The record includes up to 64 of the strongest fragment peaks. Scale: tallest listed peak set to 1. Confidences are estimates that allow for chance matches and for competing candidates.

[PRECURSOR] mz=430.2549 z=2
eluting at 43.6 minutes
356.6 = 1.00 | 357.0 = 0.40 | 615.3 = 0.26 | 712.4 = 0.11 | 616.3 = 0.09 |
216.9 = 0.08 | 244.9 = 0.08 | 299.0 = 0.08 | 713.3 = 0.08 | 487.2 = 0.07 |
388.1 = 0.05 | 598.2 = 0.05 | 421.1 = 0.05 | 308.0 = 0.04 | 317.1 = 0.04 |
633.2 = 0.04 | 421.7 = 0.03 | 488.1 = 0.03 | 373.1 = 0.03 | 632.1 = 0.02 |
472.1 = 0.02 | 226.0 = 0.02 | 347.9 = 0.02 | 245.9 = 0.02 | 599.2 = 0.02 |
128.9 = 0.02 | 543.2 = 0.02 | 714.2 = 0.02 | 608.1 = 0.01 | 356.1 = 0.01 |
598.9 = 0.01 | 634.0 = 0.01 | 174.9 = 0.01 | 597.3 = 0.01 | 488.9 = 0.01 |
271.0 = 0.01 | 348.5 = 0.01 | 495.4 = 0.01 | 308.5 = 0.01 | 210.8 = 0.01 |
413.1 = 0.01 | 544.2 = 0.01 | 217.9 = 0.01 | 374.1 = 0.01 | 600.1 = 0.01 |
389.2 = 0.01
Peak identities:
216.9,a2
244.9,b2
299.0,y3-H2O
317.1,y3
356.6,y7²⁺
373.1,b3
388.1,y4
389.2,y4 isotope
421.1,precursor-H2O²⁺
472.1,b4
487.2,y5
488.1,y5 isotope
598.2,y6-NH3
615.3,y6
616.3,y6 isotope
712.4,y7
713.3,b7
714.2,b7 isotope
Shortlist:
* FPQVAGLK	0.99
Mods: none | Elemental formula: C41H66N10O10 | Calculated mass: 858.4963 Da | Precursor mass error: -1.3 ppm | Explained intensity: 72% | Bond coverage: 6 of 7 | Observed mass: 858.495 Da | Residues whose order the peaks leave open: G6-L7

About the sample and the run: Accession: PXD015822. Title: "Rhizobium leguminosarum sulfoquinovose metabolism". Taxon: Rhizobium cf. leguminosarum. Sample conditions: material: whole cell lysate; treatment: sulfoquinovose. The protein sample was treated with trypsin for digestion. How were the spectra acquired? On LTQ Orbitrap Elite, using CID. Expect fragment mass errors of up to 0.5 m/z.